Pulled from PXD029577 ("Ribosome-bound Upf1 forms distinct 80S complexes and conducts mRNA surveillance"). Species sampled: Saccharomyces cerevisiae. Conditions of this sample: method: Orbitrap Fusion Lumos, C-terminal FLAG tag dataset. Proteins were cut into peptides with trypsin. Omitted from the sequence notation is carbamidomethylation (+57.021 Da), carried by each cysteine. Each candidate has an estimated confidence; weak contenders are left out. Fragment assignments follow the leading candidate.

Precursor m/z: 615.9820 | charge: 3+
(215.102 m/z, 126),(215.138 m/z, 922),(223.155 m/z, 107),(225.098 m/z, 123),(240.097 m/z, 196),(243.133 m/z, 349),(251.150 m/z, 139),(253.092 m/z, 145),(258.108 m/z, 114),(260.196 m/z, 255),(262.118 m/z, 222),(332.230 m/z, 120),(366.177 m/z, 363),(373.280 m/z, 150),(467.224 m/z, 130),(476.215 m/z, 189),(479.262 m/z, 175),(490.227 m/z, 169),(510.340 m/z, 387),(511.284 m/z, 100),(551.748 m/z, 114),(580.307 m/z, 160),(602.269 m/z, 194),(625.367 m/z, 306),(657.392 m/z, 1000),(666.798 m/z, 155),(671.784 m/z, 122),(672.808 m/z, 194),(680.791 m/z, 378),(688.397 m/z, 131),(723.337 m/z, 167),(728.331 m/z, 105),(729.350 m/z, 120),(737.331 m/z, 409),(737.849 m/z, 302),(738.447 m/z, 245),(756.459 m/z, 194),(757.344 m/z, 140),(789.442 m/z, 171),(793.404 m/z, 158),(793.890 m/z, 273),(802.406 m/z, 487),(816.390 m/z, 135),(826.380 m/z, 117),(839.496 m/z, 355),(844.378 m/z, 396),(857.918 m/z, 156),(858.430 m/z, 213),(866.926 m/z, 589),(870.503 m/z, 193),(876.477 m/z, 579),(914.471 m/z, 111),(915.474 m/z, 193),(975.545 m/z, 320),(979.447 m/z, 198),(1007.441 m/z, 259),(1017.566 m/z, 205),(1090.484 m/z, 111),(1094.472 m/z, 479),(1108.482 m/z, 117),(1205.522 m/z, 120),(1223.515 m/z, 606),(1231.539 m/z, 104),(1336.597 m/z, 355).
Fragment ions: 215.14: a2, 223.16: internal HI-CO, 225.10: internal DH-CO, 243.13: b2, 251.15: internal HI, 253.09: internal DH, 260.20: y2, 366.18: internal LDH, 373.28: y3, 467.22: internal TLDH, 479.26: internal LDHI, 510.34: y4, 625.37: y5, 728.33: b12-H2O^2+, 729.35: a6, 737.33: b12^2+, 738.45: y6, 757.34: b6, 793.40: y13-H2O^2+, 802.41: y13^2+, 839.50: y7, 844.38: b7, 857.92: y14-H2O^2+, 866.93: y14^2+, 979.45: a8, 1007.44: b8, 1090.48: b9-H2O, 1108.48: b9, 1336.60: b11
Plausible peptides:
- LEENRDSYTLDHIIK | 0.99
Molecular formula: C80H128N22O28
Precursor mass error: -1.4 ppm
Share of listed intensity explained: 49%
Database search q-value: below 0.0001
Source protein: Pescadillo homolog (NOP7, P53261)
Organism: Saccharomyces cerevisiae
Observed mass: 1844.924 Da